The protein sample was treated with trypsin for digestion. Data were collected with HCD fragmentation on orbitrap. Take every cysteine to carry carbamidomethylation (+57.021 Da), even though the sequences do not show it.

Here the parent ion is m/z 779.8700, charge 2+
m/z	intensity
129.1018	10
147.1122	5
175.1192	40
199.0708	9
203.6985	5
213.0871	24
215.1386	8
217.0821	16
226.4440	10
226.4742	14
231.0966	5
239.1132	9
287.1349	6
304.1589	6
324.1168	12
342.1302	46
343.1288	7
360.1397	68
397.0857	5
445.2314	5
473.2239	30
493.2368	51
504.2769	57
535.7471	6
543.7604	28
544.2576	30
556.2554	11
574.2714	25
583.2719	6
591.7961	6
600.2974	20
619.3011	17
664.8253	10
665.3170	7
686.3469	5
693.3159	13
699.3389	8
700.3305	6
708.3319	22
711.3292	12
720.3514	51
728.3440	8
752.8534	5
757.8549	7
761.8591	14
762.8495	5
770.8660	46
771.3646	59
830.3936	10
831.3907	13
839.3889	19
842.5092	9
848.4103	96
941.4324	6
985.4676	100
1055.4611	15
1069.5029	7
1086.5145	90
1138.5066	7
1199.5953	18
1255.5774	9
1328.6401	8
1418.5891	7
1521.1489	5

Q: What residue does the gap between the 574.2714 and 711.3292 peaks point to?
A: Here the gap is 137.0578, a match for histidine (H) with its residue mass of 137.0589.

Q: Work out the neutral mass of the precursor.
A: The expression (m/z − 1.00728) × 2 evaluates to 1557.725 Da.

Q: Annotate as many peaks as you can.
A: 985.4676 (y8), 848.4103 (y7), 1086.5145 (y9), 360.1397 (b3), 771.3646 (prec-H2O++ isotope), 504.2769 (y4), 493.2368 (y8++), 720.3514 (y6), 342.1302 (b3-H2O), 770.8660 (prec-H2O++), 175.1192 (y1), 544.2576 (y9++ isotope), 473.2239 (b4), 543.7604 (y9++), 574.2714 (b5), 213.0871 (b2-H2O), 600.2974 (y10++), 839.3889 (b7), 1199.5953 (y10), 619.3011 (y5), 217.0821 (internal SE), 1055.4611 (b9), 693.3159 (b6-H2O), 711.3292 (b6), 556.2554 (b5-H2O), 664.8253 (y11++), 830.3936 (y7-H2O), 199.0708 (internal SE-H2O), 239.1132 (internal TH), 1255.5774 (b11), 215.1386 (internal LT), 1328.6401 (y11), 699.3389 (y12-H2O++), 1138.5066 (b10-H2O), 304.1589 (y2), 287.1349 (y2-NH3), 231.0966 (b2), 445.2314 (a4)

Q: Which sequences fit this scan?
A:
* (ac)-TSELTHQTDTVER: secure, 99%

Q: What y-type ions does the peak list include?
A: y1, y2, y4, y5, y6, y7, y8, y9, y10 and y11.

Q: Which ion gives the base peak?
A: Ion y8 is the peak at m/z 985.4676: the last 8 residues (HQTDTVER), charge 1+.